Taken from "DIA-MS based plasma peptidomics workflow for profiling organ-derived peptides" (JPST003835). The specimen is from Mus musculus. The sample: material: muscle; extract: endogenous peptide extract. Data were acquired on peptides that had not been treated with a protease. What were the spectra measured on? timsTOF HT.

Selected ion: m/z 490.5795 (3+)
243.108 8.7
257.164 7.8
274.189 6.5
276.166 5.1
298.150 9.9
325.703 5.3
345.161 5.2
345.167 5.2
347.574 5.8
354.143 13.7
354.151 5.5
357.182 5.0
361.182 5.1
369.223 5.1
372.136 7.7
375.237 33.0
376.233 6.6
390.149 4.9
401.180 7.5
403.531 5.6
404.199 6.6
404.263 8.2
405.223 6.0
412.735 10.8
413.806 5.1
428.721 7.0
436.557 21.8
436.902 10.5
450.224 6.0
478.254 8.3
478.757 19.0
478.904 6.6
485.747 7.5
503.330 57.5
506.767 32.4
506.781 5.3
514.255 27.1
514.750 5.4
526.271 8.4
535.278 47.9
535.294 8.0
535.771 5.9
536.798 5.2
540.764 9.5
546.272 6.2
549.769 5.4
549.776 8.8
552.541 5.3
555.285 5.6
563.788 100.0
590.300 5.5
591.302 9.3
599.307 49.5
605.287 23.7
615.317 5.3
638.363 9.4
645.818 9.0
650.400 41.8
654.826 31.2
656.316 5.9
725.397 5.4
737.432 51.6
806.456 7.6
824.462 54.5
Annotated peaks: 274.19 = y2; 375.24 = y3; 503.33 = y4; 650.40 = y5; 325.70 = y5^2; 737.43 = y6; 369.22 = y6^2; 824.46 = y7; 412.74 = y7^2; 478.25 = y8^2; 506.77 = y9^2; 535.28 = y10^2; 563.79 = y11^2; 599.31 = y12^2; 401.18 = b5; 257.16 = y2-NH3; 806.46 = y7-H2O; 526.27 = y10-H2O^2; 590.30 = y12-H2O^2; 654.83 = y13-NH3^2; 243.11 = internal AGGG
Match: GSQAGGGMSSFKTRV
Reliability: very strong, 99%
Could also be: none found
Matched intensity: 62%; Cleavages seen: 11 of 14; Species: Mus musculus; Residues whose order the peaks leave open: G1-Q3, R14-V15